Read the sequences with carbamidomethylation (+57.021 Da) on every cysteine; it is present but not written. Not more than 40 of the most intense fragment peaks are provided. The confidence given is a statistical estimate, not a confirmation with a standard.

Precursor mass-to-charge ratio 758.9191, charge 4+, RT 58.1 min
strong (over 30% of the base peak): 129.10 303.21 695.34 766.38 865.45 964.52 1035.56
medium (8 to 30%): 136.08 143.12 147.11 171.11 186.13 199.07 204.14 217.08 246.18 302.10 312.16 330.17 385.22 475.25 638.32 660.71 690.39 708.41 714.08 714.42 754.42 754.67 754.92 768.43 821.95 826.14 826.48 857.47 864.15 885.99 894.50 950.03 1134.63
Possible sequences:
  ESLIDGIKRATDVMIAGKVAVVAGYGDVGK 99%
Precursor error: +3.2 ppm; Cleavages seen: 17 of 29; Protein: Adenosylhomocysteinase (AHCY, P23526); Location: 197-226; Protein's organism: Homo sapiens; Observed mass: 3031.647 Da; Order not fixed by the main ion series: E1-S2, D5-I15, G26-D27
Peaks accounted for: 129.10 = y(1)-H2O | 136.08 = immonium Y | 143.12 = GI-CO internal | 147.11 = y(1) | 171.11 = GI internal | 186.13 = y(2)-H2O | 199.07 = b(2)-H2O | 204.14 = y(2) | 217.08 = b(2) | 303.21 = y(3) | 312.16 = b(3)-H2O | 330.17 = b(3) | 475.25 = y(5) | 638.32 = y(6) | 690.39 = b(20)+++ | 695.34 = y(7) | 754.42 = precursor-H2O++++ | 754.67 = precursor-NH3++++ | 754.92 = precursor-NH3++++ isotope | 766.38 = y(8) | 821.95 = b(15)++ | 857.47 = b(16)++ | 864.15 = y(26)+++ | 865.45 = y(9) | 885.99 = b(17)++ | 950.03 = b(18)++ | 964.52 = y(10) | 1035.56 = y(11) | 1134.63 = y(12)

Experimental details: Organism of origin: Homo sapiens. The digest was prepared with trypsin. Fragmentation was done with HCD.